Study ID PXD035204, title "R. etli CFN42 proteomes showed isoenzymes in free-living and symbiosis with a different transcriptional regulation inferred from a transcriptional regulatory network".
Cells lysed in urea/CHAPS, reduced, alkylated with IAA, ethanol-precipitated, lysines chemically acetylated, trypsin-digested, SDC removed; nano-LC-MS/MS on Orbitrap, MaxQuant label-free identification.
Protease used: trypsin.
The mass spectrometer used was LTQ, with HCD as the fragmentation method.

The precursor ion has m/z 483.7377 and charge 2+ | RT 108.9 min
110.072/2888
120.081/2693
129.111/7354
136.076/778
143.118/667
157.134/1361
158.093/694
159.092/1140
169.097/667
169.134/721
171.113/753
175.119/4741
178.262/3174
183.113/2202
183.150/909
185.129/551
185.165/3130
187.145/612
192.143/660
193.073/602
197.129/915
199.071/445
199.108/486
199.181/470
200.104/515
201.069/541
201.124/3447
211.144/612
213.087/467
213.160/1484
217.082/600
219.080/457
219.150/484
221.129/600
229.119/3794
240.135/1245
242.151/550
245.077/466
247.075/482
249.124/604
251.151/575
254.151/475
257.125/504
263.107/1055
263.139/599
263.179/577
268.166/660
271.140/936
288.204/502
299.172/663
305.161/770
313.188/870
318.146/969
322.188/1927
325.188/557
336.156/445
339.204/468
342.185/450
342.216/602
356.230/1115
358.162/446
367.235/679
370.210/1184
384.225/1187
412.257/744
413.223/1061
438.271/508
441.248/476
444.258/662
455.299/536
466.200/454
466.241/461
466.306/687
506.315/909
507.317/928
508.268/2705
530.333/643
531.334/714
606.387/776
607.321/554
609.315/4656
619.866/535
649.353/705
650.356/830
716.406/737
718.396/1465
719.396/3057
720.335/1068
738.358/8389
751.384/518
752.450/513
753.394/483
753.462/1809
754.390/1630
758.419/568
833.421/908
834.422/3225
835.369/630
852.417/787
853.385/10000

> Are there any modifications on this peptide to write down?
Yes. Mods: deamidation on N2.

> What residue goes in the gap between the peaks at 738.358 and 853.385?
The peaks are 115.027 apart, matching asparagine (N) with deamidation with residue mass 115.027.

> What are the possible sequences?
{"LN(deam)ETWFR": 0.99}

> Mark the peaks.
m/z 120.08: imm. F
m/z 158.09: y1-NH3
m/z 159.09: imm. W
m/z 175.12: y1
m/z 201.12: a2
m/z 229.12: b2
m/z 305.16: y4²⁺
m/z 322.19: y2
m/z 358.16: b3
m/z 508.27: y3
m/z 609.32: y4
m/z 738.36: y5
m/z 835.37: y6-H2O
m/z 853.39: y6

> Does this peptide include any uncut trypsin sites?
No missed sites.

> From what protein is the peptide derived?
Cytochrome c oxidase subunit 2 (ctaC, Q2KBM3), residues 219 to 225.